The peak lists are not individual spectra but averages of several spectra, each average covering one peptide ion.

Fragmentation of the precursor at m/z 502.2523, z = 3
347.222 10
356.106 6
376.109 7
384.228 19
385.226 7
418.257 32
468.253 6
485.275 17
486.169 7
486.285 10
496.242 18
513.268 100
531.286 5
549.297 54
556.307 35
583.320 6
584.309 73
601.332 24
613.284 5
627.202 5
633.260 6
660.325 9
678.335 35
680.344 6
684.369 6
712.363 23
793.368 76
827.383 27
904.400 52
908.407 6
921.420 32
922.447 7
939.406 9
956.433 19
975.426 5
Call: RVQEAQDEMASIK
Estimated confidence: 99%
Calculated mass: 1503.7351 Da; Bonds covered: 8 of 12; Stretches of unproven order: R1-Q3, S11-K13
Peaks accounted for:
347.222 10 y(3)
356.106 6 unknown
376.109 7 internal DEM
384.228 19 b(3)
385.226 7 b(3) isotope
418.257 32 y(4)
468.253 6 unknown
485.275 17 a(4)
486.169 7 unknown
486.285 10 a(4) isotope
496.242 18 parent-H2O^3
513.268 100 b(4)
531.286 5 y(5)-H2O
549.297 54 y(5)
556.307 35 a(5)
583.320 6 unknown
584.309 73 b(5)
601.332 24 unknown
613.284 5 unknown
627.202 5 unknown
633.260 6 unknown
660.325 9 y(6)-H2O
678.335 35 y(6)
680.344 6 unknown
684.369 6 a(6)
712.363 23 b(6)
793.368 76 y(7)
827.383 27 b(7)
904.400 52 y(8)-NH3
908.407 6 unknown
921.420 32 y(8)
922.447 7 unknown
939.406 9 b(8)-NH3
956.433 19 b(8)
975.426 5 y(9)-NH3

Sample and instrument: Organism of origin: Zea mays. The technique used to fragment the peptides was CID.